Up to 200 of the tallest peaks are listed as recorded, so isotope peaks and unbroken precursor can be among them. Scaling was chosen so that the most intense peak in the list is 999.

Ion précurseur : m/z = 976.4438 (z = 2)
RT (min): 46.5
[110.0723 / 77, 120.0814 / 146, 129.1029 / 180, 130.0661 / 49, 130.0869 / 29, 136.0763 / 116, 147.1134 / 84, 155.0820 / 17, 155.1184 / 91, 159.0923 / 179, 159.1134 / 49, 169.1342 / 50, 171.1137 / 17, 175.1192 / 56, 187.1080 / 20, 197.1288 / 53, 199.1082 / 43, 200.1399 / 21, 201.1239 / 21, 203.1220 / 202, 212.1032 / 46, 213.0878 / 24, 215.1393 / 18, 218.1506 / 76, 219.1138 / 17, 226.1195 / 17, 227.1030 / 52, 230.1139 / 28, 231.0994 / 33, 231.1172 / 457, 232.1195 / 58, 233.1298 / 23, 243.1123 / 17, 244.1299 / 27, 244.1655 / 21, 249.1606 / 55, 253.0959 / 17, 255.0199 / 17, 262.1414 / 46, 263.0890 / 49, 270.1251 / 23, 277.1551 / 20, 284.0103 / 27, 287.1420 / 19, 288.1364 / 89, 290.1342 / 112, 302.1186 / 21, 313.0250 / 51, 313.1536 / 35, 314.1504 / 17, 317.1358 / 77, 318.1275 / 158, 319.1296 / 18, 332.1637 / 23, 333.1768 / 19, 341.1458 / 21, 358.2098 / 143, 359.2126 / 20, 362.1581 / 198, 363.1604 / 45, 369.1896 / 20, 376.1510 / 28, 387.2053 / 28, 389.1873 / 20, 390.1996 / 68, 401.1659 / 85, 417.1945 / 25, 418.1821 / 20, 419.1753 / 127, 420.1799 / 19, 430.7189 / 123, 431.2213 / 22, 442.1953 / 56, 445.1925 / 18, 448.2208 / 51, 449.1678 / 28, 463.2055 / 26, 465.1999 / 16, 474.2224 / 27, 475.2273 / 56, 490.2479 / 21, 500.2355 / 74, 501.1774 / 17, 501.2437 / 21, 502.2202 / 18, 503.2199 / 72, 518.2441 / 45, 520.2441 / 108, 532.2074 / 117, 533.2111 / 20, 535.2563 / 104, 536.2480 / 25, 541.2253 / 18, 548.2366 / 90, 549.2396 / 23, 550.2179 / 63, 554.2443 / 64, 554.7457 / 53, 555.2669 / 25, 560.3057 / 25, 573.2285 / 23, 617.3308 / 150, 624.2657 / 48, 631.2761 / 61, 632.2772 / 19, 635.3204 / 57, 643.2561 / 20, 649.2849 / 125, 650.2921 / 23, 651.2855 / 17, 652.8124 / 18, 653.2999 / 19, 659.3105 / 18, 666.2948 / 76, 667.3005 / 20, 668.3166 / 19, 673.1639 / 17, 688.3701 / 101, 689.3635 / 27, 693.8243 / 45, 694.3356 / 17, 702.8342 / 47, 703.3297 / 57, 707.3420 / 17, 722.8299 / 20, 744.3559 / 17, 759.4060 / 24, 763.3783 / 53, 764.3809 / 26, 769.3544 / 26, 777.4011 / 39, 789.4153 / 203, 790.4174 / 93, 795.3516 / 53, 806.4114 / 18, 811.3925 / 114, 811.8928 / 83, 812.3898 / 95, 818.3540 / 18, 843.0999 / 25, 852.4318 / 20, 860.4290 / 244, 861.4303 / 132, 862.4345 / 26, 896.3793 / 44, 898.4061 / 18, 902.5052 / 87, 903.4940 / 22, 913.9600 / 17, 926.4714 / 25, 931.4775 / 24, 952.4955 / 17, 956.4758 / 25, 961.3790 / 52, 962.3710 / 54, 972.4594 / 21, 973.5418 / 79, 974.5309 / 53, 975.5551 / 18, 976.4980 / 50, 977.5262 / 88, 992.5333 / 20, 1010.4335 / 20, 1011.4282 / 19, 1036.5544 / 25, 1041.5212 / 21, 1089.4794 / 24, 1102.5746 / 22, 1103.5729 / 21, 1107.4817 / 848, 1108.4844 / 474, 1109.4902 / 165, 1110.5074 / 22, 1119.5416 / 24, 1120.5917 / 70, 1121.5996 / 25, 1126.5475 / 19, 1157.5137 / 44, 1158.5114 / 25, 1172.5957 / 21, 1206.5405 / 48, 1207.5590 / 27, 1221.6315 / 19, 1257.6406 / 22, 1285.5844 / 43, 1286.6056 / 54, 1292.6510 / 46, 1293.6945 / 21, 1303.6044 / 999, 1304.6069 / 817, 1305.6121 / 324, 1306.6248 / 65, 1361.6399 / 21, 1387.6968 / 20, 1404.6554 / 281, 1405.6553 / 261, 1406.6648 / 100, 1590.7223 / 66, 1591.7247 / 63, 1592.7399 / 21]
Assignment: VMMWTPVPNTEMSWDK
Confidence: very strong
Precursor error: +2.7 ppm; Intensity explained: 60%; Bond coverage: 13 of 15; Source protein: Serine beta-lactamase-like protein LACTB, mitochondrial (LACTB, P83111); Precursor neutral mass: 1950.873 Da
Explained peaks:
147.1134,y1
262.1414,y2
448.2208,y3
535.2563,y4
666.2948,y5
896.3793,y7
1010.4335,y8
1107.4817,y9
554.2443,y9++
1206.5405,y10
1303.6044,y11
1404.6554,y12
702.8342,y12++
1590.7223,y13
231.1172,b2
362.1581,b3
548.2366,b4
649.2849,b5
1286.6056,b11
129.1029,y1-H2O
130.0869,y1-NH3
244.1299,y2-H2O
1089.4794,y9-H2O
1285.5844,y11-H2O
693.8243,y12-H2O++
631.2761,b5-H2O
203.1220,a2
520.2441,a4
169.1342,internal-PV-CO
171.1137,internal-TP-CO
197.1288,internal-PV
199.1082,internal-TP
212.1032,internal-PN
213.0878,internal-TE-H2O
231.0994,internal-TE
263.0890,internal-MM
270.1251,internal-WT-H2O
288.1364,internal-WT
290.1342,internal-MW-CO
313.1536,internal-PNT
318.1275,internal-MW
401.1659,internal-MWT-H2O
419.1753,internal-MWT
442.1953,internal-PNTE
449.1678,internal-MMW
550.2179,internal-MMWT
159.0923,imm. W
232.1195,b2 M+1
319.1296,internal-MW M+1
363.1604,b3 M+1
420.1799,internal-MWT M+1
549.2396,b4 M+1
554.7457,y9++ M+1
632.2772,b5-H2O M+1
650.2921,b5 M+1
667.3005,y5 M+1
703.3297,y12++ M+1
1011.4282,y8 M+1
1108.4844,y9 M+1
1109.4902,y9 M+2
1304.6069,y11 M+1
1305.6121,y11 M+2
1306.6248,y11 M+3
1405.6553,y12 M+1
1406.6648,y12 M+2
1591.7247,y13 M+1
1592.7399,y13 M+2

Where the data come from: The sample was prepared from Homo sapiens. Fragmentation type: HCD.